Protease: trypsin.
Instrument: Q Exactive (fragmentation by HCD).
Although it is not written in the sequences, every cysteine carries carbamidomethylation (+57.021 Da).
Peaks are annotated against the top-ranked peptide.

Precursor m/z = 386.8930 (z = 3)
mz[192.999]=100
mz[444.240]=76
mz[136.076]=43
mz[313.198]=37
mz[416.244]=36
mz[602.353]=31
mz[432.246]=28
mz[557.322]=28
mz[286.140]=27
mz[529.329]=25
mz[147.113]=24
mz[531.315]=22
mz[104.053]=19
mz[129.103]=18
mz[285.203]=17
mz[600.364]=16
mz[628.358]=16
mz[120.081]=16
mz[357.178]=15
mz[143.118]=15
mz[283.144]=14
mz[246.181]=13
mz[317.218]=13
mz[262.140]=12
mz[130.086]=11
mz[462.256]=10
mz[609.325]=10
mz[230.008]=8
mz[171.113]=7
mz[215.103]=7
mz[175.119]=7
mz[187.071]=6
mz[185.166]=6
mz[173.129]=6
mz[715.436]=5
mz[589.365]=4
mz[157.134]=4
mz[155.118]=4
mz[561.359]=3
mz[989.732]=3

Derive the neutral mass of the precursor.
1157.657 Da, obtained as 3 × (m/z − 1.00728).

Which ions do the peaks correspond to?
y1 +K = 147.11, y2 +V = 246.18, y3 +A = 317.22, y4 +D = 432.25, y5 +V = 531.32, y6 +A = 602.35, y7 +L = 715.44, b3 +RGV = 313.20, b4 +M = 444.24, b5 +L = 557.32, b6 +A = 628.36, y1-H2O = 129.10, y1-NH3 = 130.09, a3 = 285.20, a4 = 416.24, a5 = 529.33, a6 = 600.36, int(AV-CO) = 143.12, int(AV) = 171.11, int(DA) = 187.07, int(VD) = 215.10, int(AVD) = 286.14, int(AVDA) = 357.18, imm. M = 104.05

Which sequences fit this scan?
RGVMLAVDAVK (0.99)

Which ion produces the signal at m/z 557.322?
The ion observed at m/z 557.322 is b5. It represents the first 5 residues (RGVML), charge 1+.

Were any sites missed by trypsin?
The sequence shows 1: after R1.

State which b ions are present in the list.
b3, b4, b5 and b6.

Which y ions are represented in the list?
y1, y2, y3, y4, y5, y6 and y7.